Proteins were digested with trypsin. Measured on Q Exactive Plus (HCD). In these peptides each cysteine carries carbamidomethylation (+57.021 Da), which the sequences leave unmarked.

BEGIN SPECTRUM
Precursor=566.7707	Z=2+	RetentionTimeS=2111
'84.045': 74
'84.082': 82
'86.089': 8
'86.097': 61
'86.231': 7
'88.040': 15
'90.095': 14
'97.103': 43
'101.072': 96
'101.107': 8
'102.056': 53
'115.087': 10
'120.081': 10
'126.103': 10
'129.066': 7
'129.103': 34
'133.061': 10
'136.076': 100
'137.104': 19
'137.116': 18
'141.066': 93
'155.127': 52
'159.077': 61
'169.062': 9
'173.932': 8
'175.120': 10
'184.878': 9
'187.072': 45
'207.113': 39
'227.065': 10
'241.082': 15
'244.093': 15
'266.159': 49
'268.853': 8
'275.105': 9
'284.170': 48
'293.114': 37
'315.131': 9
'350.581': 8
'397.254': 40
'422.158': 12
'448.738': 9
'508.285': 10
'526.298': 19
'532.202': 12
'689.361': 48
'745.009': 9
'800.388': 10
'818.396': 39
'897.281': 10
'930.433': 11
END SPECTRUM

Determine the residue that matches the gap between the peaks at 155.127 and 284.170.
The interval measures 129.043 and matches glutamate (E), residue mass 129.043.

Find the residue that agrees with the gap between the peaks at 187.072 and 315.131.
The observed gap, 128.059, agrees with the residue mass of glutamine (Q), 128.059.

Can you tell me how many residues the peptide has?
9 amino acid residues.

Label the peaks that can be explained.
155.127,y1 +K(+8)
284.170,y2 +E
397.254,y3 +I
526.298,y4 +E
689.361,y5 +Y
187.072,b2 +AD
315.131,b3 +Q
137.116,y1-H2O
266.159,y2-H2O
508.285,y4-H2O
800.388,y6-H2O
169.062,b2-H2O
159.077,a2
244.093,int. DQ
275.105,int. EY-H2O
293.114,int. EY
422.158,int. EYE
84.045,immonium E-H2O
86.097,immonium L/I
88.040,immonium D
101.072,immonium Q
102.056,immonium E
136.076,immonium Y

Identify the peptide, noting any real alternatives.
ADQEYEIEK(+8) (confidence 99%)

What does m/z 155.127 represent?
That's y1 at m/z 155.127, in other words the last residue (K), charge 1+.

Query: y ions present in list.
y1, y2, y3, y4 and y5.

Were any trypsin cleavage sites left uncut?
No, none.

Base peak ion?
Ion: immonium Y. m/z: 136.076. Corresponds to the immonium ion of tyrosine.